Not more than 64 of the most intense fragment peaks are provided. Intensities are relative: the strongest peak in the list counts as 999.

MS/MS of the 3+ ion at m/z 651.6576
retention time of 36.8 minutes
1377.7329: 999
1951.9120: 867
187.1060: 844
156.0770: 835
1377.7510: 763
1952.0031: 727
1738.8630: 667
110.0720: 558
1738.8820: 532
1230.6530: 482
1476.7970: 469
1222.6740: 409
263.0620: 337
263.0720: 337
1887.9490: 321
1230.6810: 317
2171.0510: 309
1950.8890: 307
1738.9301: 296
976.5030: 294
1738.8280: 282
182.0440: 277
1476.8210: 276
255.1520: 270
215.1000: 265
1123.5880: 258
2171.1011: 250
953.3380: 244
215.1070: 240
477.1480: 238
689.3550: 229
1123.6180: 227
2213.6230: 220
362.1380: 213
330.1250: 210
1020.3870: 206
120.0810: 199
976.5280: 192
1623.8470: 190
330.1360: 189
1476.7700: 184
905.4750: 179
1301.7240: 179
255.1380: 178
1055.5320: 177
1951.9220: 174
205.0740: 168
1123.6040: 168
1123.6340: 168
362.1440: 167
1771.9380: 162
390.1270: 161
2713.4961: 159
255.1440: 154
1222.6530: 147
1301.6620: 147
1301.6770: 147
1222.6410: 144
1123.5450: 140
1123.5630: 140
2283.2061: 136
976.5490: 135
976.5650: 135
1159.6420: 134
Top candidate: DVDM(ox)VFASFIRKASDVH (secure)
Modified residues: oxidation on M4
Chemical formula: C86H133N23O27S
Explained intensity: 37%
Taxon: Homo sapiens
Precursor neutral mass: 1951.951 Da
Order not fixed by the main ion series: D1-V2, S8-D15
Explained peaks: imm(H) = 110.0720, imm(F) = 120.0810, y1 = 156.0770, a2 = 187.1060, b2 = 215.1000, y2 = 255.1440, b3 = 330.1250, int VDM(ox) = 362.1380, b4 = 477.1480, y12^2 = 689.3550, y9-NH3 = 1055.5320, b10-H2O = 1123.5450, y10 = 1159.6420, y11 = 1230.6530, y12 = 1377.7329, y13 = 1476.7970, y14 = 1623.8470, y15 = 1738.8630

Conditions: Organism(s): Homo sapiens. Recorded for this sample: run type: fraction series; strain: IHW09013; material: HLA-homozygous B lymphoblastoid cells; medium: RPMI with 15% fetal bovine serum and sodium pyruvate; extract: HLA-DQ-bound peptides (SPVL3 antibody affinity eluate); fraction: RP-HPLC fraction 26. No protease was used to prepare these peptides. Spectra were acquired on TripleTOF 5600.